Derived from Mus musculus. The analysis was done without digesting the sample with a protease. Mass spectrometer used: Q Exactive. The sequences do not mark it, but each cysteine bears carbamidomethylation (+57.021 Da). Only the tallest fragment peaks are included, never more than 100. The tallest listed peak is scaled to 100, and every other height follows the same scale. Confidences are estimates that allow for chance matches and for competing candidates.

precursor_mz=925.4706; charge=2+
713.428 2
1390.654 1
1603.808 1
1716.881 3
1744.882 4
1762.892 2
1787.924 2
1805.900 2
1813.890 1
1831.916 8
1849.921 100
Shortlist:
* GASQAGMTGYGRPRQIIS - 60%
Precursor neutral mass: 1848.927 Da
Peak assignments: 713.428 = y6; 1390.654 = b14; 1744.882 = b17